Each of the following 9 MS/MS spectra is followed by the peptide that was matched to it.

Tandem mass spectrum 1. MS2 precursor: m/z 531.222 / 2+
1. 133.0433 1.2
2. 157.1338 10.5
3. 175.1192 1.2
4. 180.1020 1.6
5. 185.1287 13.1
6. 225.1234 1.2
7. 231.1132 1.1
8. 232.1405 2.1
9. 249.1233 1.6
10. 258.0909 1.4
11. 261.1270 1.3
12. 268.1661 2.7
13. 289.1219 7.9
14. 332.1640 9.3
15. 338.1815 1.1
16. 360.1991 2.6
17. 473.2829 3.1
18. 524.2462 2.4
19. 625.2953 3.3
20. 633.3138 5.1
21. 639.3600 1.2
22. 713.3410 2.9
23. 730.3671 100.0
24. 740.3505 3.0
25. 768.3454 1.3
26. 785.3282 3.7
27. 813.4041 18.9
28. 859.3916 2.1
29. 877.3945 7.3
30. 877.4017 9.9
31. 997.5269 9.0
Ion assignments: C(cam) immonium (133.0433) | y1 (175.1192) | a2 (249.1233) | y2 (338.1815) | y4 (524.2462) | y5 (625.2953) | y6 (785.3282)
ID: EFC[+57.0215]TGEYR 90%
Modified residues: carbamidomethylation on C3
Residues whose order the peaks leave open: E1-F2, G5-E6

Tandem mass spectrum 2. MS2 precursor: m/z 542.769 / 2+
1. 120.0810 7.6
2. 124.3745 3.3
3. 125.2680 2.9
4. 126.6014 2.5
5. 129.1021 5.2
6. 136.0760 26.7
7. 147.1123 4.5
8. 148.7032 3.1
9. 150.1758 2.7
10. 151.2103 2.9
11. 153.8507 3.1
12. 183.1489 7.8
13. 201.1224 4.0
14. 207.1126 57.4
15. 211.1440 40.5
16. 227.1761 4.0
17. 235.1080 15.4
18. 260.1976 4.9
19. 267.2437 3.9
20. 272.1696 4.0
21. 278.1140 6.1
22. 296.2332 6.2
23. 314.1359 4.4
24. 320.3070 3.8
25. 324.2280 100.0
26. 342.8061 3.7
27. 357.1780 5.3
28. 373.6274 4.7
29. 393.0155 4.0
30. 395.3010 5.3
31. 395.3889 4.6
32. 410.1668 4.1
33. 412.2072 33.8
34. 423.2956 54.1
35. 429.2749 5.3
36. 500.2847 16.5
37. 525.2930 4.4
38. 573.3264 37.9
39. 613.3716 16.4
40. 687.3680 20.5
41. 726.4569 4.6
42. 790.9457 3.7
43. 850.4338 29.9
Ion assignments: F immonium (120.0810) | y1-H2O (129.1021) | Y immonium (136.0760) | y1 (147.1123) | a2 (207.1126) | b2 (235.1080) | y2 (260.1976) | int(PTD) (314.1359) | y5 (573.3264) | y6 (687.3680) | y7 (850.4338)
ID: SFYNPTDLK 98%
Modified residues: none
Residues whose order the peaks leave open: S1-F2, P5-D7

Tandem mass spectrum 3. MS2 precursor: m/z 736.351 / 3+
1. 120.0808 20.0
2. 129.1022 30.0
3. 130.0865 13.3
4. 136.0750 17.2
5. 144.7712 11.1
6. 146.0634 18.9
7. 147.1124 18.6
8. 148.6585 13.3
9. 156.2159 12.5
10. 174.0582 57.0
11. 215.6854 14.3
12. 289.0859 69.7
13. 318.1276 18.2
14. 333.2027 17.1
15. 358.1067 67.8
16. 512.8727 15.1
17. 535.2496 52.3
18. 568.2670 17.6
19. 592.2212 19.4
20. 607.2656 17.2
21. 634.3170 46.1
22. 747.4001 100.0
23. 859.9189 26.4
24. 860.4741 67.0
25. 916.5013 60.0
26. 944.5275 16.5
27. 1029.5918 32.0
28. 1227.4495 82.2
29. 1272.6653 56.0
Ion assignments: y1-H2O (129.1022) | y1-NH3 (130.0865) | a1 (146.0634) | y1 (147.1124) | b1 (174.0582) | b2 (289.0859) | int(TSE) (318.1276) | b3-H2O (358.1067) | y16²⁺ (859.9189) | y8 (916.5013) | y9 (1029.5918) | y12 (1272.6653)
ID: [+42.0106]-MDSITSEEGGEIENVDAIKK 90%
Modified residues: acetylation on the N-terminus
Residues whose order the peaks leave open: S3-I4, T5-E8, G9-E11, E13-K19

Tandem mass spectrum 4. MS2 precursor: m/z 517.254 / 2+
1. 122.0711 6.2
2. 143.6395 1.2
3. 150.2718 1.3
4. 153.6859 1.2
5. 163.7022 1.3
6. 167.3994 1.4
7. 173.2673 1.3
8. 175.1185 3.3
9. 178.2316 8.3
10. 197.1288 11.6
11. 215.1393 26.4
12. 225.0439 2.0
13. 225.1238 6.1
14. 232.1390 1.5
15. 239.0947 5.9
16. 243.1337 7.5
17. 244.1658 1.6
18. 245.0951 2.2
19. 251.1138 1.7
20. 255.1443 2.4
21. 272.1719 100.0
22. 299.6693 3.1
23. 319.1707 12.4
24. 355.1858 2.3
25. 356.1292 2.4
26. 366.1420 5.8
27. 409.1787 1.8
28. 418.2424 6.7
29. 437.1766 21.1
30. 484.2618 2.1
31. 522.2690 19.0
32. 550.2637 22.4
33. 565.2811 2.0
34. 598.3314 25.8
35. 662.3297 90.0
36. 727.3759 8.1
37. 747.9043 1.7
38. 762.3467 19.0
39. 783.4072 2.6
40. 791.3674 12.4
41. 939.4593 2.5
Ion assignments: y1 (175.1185) | a2 (215.1393) | b2-H2O (225.1238) | y2 (232.1390) | b2 (243.1337) | y3 (319.1707) | y4 (418.2424) | y5 (565.2811) | y6-CH4SO (598.3314) | y6 (662.3297) | y7-CH4SO (727.3759) | y7 (791.3674)
ID: EIEPM[+15.9949]VSGR 99%
Modified residues: oxidation on M5
Residues whose order the peaks leave open: E1-I2

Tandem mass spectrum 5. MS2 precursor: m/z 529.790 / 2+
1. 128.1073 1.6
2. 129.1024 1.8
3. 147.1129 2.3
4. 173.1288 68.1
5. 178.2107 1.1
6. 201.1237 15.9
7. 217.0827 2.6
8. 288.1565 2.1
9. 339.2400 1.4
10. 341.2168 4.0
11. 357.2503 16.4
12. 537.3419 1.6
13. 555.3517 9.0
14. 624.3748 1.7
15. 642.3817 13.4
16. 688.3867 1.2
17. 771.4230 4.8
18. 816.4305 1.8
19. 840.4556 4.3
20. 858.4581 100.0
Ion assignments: y1-H2O (129.1024) | y1 (147.1129) | a2 (173.1288) | b2 (201.1237) | int(SE) (217.0827) | b3 (288.1565) | y3-H2O (339.2400) | y3 (357.2503) | y5-H2O (537.3419) | y5 (555.3517) | y6-H2O (624.3748) | y6 (642.3817) | y7 (771.4230) | y8-H2O (840.4556) | y8 (858.4581)
ID: TVSESPTPLK 99%
Modified residues: none
Residues whose order the peaks leave open: T1-V2, P6-T7, P8-L9

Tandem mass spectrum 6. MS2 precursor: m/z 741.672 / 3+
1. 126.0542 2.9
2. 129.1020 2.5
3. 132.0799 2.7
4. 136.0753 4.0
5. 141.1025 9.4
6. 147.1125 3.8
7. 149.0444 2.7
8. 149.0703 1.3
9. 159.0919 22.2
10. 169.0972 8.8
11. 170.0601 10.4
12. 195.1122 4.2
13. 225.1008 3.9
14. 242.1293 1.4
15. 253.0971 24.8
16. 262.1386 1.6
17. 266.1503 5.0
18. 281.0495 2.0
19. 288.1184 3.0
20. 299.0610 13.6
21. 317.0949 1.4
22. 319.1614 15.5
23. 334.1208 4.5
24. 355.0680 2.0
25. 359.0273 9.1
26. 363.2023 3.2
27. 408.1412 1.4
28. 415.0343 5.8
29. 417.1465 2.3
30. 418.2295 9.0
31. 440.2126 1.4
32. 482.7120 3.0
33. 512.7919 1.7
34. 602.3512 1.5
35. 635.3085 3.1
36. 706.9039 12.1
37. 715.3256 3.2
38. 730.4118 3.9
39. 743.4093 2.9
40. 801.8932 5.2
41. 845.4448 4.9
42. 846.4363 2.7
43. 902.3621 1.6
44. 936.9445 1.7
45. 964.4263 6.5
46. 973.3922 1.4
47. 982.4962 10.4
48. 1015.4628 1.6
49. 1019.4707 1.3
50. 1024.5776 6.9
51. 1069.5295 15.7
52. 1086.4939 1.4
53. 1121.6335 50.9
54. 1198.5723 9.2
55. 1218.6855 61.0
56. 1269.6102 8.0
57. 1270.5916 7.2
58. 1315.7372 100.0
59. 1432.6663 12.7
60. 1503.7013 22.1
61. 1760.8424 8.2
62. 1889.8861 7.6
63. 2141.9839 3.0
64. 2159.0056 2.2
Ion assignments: y1-H2O (129.1020) | Y immonium (136.0753) | y1 (147.1125) | W immonium (159.0919) | y2 (262.1386) | int(EGT) (288.1184) | y3 (319.1614) | b2 (334.1208) | y4 (418.2295) | y6 (602.3512) | y12²⁺ (635.3085) | y7 (730.4118) | y15²⁺ (801.8932) | y8 (845.4448) | y18-NH3²⁺ (936.9445) | y9 (982.4962) | y10 (1069.5295) | y11 (1198.5723) | y12 (1269.6102) | y13 (1432.6663) | y14 (1503.7013) | y17 (1760.8424) | y18 (1889.8861)
ID: WM[+15.9949]EGTVAYAESHDQALVGDK 99%
Modified residues: oxidation on M2
Residues whose order the peaks leave open: W1-M2, G4-T5, A15-L16

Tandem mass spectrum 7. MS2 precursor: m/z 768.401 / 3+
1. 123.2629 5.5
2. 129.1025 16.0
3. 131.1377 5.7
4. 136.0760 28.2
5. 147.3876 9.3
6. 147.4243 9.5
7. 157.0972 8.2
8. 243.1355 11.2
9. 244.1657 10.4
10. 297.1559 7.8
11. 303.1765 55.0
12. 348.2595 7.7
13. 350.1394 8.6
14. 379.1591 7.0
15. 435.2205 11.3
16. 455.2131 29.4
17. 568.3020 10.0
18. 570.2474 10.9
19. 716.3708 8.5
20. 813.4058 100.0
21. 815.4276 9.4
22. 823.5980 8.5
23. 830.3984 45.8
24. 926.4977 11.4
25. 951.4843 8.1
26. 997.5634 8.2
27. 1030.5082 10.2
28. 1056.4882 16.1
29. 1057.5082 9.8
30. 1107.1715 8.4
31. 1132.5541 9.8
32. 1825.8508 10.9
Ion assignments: y1-H2O (129.1025) | Y immonium (136.0760) | y2 (244.1657) | b3 (350.1394) | int(PELD) (455.2131) | int(PELDI) (568.3020) | y7 (716.3708) | y8 (813.4058) | y9 (926.4977) | b9 (1030.5082)
ID: YEGIIPELDIYAIPSQEGAPK 90%
Modified residues: none
Residues whose order the peaks leave open: Y1-G3, I4-D9, I10-A12, S15-A19, P20-K21

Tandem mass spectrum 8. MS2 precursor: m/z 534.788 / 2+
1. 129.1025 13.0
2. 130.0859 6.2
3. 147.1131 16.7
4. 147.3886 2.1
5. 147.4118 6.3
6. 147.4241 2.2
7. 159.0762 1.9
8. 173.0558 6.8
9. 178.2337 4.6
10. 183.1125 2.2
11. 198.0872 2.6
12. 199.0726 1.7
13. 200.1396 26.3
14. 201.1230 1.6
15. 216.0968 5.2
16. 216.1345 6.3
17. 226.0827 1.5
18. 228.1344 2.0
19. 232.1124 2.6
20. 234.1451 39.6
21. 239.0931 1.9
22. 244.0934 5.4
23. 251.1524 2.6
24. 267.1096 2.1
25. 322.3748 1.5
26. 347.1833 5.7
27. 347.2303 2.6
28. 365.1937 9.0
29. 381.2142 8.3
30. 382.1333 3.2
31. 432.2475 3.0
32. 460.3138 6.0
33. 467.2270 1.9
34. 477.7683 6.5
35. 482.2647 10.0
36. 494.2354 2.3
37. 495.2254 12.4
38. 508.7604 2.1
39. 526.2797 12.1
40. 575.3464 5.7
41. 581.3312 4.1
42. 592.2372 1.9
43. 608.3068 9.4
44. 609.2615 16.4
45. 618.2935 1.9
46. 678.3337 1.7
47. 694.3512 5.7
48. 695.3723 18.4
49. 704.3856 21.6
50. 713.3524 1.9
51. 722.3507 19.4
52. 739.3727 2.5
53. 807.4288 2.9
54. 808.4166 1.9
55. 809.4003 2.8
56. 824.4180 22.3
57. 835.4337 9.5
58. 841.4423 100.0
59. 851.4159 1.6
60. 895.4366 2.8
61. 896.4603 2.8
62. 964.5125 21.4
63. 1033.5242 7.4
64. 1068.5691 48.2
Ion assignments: y1-H2O (129.1025) | y1-NH3 (130.0859) | y1 (147.1131) | int(IS-H2O) (183.1125) | a2 (200.1396) | int(IS) (201.1230) | y2-H2O (216.1345) | b2 (228.1344) | y2 (234.1451) | int(LH) (251.1524) | int(HE) (267.1096) | b3-H2O (347.1833) | y3 (347.2303) | b3 (365.1937) | int(HED) (382.1333) | y4 (460.3138) | y8²⁺ (477.7683) | b4 (494.2354) | p-NH3²⁺ (526.2797) | y5 (575.3464) | b5-NH3 (592.2372) | b5 (609.2615) | a6 (694.3512) | y6 (704.3856) | b6 (722.3507) | y7-NH3 (824.4180) | b7 (835.4337) | y7 (841.4423) | p (1068.5691)
ID: NLHEDIISK 99%
Modified residues: none
Residues whose order the peaks leave open: none

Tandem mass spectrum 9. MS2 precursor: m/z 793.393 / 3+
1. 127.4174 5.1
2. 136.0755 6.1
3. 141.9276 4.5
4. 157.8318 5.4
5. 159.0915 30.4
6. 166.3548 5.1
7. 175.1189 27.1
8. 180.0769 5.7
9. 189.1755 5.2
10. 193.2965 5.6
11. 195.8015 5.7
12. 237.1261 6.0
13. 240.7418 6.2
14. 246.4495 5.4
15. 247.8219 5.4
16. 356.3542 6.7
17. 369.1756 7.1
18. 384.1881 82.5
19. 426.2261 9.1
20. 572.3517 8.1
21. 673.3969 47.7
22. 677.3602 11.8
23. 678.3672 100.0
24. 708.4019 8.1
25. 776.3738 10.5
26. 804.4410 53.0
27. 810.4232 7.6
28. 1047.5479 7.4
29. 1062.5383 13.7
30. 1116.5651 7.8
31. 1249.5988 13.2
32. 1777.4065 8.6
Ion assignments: W immonium (159.0915) | y1 (175.1189) | y5 (572.3517) | y6 (673.3969) | y7 (804.4410) | y9 (1047.5479) | y10-H2O (1116.5651) | y11 (1249.5988)
ID: EGDLISNVTSIDSGWMTGQVLR 90%
Modified residues: none
Residues whose order the peaks leave open: E1-I11, D12-S13, G14-W15, G18-L21

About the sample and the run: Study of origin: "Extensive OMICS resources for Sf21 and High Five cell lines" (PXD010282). The study's record names Spodoptera frugiperda and Trichoplusia ni. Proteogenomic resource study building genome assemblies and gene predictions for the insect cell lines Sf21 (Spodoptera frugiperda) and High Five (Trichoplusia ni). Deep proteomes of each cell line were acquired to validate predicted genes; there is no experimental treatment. Digestion: trypsin. Peaks come from MaxQuant's processed lists, in which most multiply charged fragments are given as 1+.